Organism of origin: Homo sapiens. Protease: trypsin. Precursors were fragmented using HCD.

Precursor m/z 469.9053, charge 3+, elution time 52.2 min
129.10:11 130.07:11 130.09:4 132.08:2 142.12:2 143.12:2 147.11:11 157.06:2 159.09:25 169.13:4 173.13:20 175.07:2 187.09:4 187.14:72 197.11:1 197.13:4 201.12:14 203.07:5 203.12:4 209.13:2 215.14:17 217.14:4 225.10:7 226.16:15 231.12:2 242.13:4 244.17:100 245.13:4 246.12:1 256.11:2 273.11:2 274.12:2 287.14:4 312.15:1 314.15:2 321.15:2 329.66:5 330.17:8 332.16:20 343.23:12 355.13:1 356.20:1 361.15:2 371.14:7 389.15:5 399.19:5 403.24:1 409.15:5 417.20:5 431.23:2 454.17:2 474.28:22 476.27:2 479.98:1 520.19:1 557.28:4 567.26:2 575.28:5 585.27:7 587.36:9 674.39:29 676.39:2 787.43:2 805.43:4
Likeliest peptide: TIDSWMSIMVPK 99%
Elemental formula: C63H102N14O18S2 | Theoretical neutral mass: 1406.6938 Da | Matched intensity: 84% | Bond coverage: 10 of 11 | Residues whose order the peaks leave open: T1-I2
Peak annotations: 129.10 -> y1-H2O+, 130.09 -> y1-NH3+, 147.11 -> y1+, 159.09 -> imm W, 173.13 -> int(SI-CO), 175.07 -> int(DS-CO), 187.14 -> a2+, 197.13 -> b2-H2O+, 201.12 -> int(SI), 203.07 -> int(DS), 203.12 -> int(MV-CO), 215.14 -> b2+, 217.14 -> int(IM-CO), 226.16 -> y2-H2O+, 231.12 -> int(MV), 244.17 -> y2+, 245.13 -> int(IM), 246.12 -> int(SW-CO), 256.11 -> int(SW-H2O), 274.12 -> int(SW), 314.15 -> int(MSI-H2O), 330.17 -> b3+, 332.16 -> int(MSI), 343.23 -> y3+, 371.14 -> int(DSW-H2O), 389.15 -> int(DSW), 399.19 -> b4-H2O+, 417.20 -> b4+, 431.23 -> int(SIMV), 474.28 -> y4+, 585.27 -> b5-H2O+, 587.36 -> y5+, 674.39 -> y6+, 787.43 -> y7-H2O+, 805.43 -> y7+